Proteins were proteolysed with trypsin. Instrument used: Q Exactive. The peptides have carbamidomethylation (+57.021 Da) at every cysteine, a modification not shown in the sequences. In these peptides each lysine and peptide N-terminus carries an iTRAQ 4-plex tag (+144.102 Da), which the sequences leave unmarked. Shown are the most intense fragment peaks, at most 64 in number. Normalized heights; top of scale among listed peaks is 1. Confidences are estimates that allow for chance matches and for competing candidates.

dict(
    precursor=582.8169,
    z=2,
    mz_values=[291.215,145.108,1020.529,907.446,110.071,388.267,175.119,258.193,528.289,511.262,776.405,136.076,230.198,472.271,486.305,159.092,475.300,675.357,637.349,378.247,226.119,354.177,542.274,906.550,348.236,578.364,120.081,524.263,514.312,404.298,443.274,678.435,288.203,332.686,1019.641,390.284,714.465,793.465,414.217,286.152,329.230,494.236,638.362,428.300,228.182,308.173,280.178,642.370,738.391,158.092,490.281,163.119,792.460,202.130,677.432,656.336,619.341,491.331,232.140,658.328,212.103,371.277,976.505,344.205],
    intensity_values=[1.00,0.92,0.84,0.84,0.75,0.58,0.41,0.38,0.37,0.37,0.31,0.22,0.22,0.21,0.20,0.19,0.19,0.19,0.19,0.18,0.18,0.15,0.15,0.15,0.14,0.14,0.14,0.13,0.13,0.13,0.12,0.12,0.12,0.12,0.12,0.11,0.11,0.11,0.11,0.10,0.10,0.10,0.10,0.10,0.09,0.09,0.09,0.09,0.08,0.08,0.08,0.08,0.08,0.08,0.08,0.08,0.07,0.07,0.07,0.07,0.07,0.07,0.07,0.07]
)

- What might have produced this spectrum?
  1. IMTFPQQR (firm)

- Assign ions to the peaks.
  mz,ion
175.119,y1 +R
528.289,y4 +PQQ
675.357,y5 +F
776.405,y6 +T
907.446,y7 +M
258.193,b1 +I
490.281,b3 +MT
637.349,b4 +F
158.092,y1-NH3
286.152,y2-NH3
511.262,y4-NH3
658.328,y5-NH3
472.271,b3-H2O
619.341,b4-H2O
230.198,a1
354.177,int PQQ
120.081,imm. F
145.108,intact tag

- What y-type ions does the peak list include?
  y1, y4, y5, y6 and y7.

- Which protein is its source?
  sn-1-specific diacylglycerol lipase ABHD11 (Abhd11, Q8K4F5), residues 238 to 245.

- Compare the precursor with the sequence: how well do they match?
  With a calculated m/z of 582.8194, the error comes to -4.3 ppm.